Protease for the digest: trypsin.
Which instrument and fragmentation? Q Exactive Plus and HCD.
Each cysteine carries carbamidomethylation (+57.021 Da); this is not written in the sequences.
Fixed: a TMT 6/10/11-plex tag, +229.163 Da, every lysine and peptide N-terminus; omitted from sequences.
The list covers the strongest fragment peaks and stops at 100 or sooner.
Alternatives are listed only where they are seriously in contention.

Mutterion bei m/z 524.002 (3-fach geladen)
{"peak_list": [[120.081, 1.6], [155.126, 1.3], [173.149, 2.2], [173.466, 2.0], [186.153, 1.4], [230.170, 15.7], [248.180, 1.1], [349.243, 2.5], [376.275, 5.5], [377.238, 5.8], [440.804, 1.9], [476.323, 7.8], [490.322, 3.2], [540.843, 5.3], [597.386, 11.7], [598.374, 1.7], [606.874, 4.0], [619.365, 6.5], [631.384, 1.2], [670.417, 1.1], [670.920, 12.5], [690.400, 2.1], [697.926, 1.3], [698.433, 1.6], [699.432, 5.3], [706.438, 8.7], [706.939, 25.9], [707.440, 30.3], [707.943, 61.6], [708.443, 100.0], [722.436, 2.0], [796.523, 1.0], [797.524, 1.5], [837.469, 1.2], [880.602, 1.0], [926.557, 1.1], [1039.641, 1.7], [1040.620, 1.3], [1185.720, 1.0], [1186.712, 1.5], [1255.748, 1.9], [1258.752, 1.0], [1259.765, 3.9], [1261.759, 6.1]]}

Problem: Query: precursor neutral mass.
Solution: The calculation (m/z − 1.00728) × 3 returns 1568.984 Da.

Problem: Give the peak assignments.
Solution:
cleaved tag: 230.17
y6^2: 597.39
y4^2: 476.32
b3: 619.37
b1: 377.24
y1: 376.28
y5^2: 540.84
b2: 490.32
a1: 349.24
b4: 690.40
y3^2: 440.80
Imm-F: 120.08
b5: 837.47
y3: 880.60

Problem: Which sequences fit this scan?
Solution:
1. FLEAFKK, near certain, 99%

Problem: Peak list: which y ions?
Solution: y1, y3, y4, y5 and y6.

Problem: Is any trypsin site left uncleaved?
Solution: The count is 1, after K6.

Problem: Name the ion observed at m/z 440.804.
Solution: At m/z 440.804: y3^2, corresponding to the last 3 residues (FKK), charge 2+.